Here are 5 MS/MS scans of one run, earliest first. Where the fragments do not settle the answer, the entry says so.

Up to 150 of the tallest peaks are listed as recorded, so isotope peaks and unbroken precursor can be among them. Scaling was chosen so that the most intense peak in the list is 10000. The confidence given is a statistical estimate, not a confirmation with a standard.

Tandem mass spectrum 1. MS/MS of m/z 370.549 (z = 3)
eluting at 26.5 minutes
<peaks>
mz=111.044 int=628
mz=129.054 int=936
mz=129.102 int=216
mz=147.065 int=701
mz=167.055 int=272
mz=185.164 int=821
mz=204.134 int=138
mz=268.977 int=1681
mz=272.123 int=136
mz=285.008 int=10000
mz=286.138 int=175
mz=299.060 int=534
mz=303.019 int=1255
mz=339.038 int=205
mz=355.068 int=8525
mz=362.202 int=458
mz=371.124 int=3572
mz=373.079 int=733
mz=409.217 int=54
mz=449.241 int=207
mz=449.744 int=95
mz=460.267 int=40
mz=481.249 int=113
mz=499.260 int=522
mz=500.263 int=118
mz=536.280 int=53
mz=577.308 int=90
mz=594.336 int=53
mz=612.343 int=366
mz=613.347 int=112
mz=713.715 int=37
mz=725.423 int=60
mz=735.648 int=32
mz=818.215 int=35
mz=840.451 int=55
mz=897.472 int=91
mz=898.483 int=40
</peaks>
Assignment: LVGDILHGTGK (prob. 0.90)
Assignments: y1-18 (129.102), a2 (185.164), y2 (204.134), y4 (362.202), y9^2 (449.241), y9^2+i (449.744), y5-18 (481.249), y5 (499.260), y5+i (500.263), y6-18 (594.336), y6 (612.343), y6+i (613.347), y7 (725.423), y8 (840.451), y9 (897.472), y9+i (898.483)

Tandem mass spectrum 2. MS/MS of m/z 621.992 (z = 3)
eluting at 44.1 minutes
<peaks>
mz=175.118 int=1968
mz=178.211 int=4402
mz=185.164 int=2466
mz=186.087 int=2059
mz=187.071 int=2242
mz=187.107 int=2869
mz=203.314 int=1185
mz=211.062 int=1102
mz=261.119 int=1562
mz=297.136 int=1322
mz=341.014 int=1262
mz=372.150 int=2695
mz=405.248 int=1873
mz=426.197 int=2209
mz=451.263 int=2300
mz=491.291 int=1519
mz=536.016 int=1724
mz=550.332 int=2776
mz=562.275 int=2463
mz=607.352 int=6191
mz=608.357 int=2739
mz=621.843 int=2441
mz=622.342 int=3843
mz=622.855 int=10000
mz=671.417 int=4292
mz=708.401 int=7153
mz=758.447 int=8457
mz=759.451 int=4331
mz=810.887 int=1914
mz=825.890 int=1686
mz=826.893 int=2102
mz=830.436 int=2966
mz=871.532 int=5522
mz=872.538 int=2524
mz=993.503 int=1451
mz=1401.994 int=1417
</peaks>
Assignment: KLYPNVDYYTGVIYR (prob. 0.99)
Assignments: y1 (175.118), b3 (405.248), internal-PNVD (426.197), y3 (451.263), y4 (550.332), y5 (607.352), y5+i (608.357), y6 (708.401), b7 (830.436), b8 (993.503)

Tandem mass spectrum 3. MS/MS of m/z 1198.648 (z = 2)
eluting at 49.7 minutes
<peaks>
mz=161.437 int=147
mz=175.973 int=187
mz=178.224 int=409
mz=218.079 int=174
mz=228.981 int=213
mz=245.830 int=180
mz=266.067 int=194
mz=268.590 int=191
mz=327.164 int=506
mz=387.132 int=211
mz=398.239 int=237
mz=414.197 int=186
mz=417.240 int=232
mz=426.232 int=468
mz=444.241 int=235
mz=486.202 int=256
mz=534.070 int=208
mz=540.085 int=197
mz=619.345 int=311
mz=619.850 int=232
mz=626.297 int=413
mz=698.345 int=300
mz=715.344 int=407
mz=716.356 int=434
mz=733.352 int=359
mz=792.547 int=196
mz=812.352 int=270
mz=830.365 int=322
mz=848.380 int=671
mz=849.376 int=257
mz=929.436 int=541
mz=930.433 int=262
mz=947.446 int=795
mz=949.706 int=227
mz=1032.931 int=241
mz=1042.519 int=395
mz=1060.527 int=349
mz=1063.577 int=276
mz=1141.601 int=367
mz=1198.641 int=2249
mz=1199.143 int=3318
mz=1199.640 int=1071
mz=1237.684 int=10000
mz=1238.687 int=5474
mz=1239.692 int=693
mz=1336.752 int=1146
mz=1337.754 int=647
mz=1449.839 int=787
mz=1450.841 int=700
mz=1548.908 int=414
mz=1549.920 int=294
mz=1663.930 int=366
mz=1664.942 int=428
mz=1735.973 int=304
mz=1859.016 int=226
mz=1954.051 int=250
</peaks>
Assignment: SGVTVSMADVLVPPQKQEILER (prob. 0.90)
Assignments: b4-18 (327.164), y3 (417.240), b5-18 (426.232), b5 (444.241), b8-18 (715.344), b8 (733.352), b9-18 (830.365), b9 (848.380), b9+i (849.376), b10-18 (929.436), b10-18+i (930.433), b10 (947.446), b11-18 (1042.519), b11 (1060.527), p^2 (1198.641), p^2+i (1199.143), p^2+2i (1199.640), y10 (1237.684), y10+i (1238.687), y10+2i (1239.692), y11 (1336.752), y11+i (1337.754), y12 (1449.839), y12+i (1450.841), y13 (1548.908), y13+i (1549.920), y14 (1663.930), y14+i (1664.942)

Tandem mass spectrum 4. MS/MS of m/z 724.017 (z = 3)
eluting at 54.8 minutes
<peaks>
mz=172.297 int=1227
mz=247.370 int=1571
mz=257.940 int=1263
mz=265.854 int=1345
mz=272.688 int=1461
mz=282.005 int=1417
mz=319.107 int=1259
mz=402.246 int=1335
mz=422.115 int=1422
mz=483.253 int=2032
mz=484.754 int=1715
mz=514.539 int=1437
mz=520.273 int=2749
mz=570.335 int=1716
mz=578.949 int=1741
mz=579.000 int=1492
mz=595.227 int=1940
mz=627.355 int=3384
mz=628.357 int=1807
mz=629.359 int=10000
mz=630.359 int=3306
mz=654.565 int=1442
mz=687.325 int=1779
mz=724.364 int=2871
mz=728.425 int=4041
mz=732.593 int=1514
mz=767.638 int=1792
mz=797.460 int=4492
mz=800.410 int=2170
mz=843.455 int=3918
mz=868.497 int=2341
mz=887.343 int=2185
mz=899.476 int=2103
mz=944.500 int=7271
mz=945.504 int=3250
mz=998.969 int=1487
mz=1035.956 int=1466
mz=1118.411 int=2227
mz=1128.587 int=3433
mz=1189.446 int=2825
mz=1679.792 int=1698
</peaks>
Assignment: HGSFSDADWDAIAGIGPALNR (prob. 0.90)
Assignments: y3 (402.246), y5 (570.335), b11^2 (595.227), y6 (627.355), y6+i (628.357), y8 (797.460), y9 (868.497), b10 (1118.411), b11 (1189.446)
Probable co-eluting peptide: KNEISDLVSAAVTDVPGTGAVK (3+, m/z 724.39): y7 (629.359), b6 (687.325), y8 (728.425), b7 (800.410), y9 (843.455), b8 (899.476), y10 (944.500), b11 (1128.587)

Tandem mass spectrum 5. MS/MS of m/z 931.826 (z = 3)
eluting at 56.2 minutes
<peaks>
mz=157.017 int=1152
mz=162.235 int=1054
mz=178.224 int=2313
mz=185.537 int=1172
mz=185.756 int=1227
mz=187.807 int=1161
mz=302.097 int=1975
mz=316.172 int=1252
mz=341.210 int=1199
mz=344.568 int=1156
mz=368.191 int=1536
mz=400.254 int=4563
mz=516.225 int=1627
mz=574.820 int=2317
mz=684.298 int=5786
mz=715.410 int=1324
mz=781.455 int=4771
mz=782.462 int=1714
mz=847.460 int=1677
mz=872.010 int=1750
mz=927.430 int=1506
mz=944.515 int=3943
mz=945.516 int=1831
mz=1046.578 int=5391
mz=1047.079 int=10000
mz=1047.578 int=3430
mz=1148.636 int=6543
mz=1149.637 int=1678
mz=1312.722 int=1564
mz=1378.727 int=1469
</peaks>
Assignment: DGEITWPPPPVQVSAAPAAQPAAAAPGVK (prob. 0.60)
Assignments: b3 (302.097), internal-PAAQ (368.191), y4 (400.254), b5 (516.225), y13^2 (574.820), b6-18 (684.298), y9 (781.455), y9+i (782.462), y23^2 (1046.578), y23^2+i (1047.079), y23^2+2i (1047.578), y13 (1148.636), y13+i (1149.637)

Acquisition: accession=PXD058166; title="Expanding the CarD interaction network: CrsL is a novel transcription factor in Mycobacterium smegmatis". The sample under study is from Mycolicibacterium smegmatis. Sample conditions: material: cells; genotype: CarD-FLAG; treatment: anhydrotetracycline induction; dose: 1 ng/mL anhydrotetracycline; time: stationary phase (24 h); medium: Middlebrook 7H9 with 0.2% glycerol and 0.05% Tween 80; extract: anti-FLAG immunoprecipitation eluate. Proteolysis was carried out with trypsin. These are HCD spectra acquired on Orbitrap Fusion Lumos.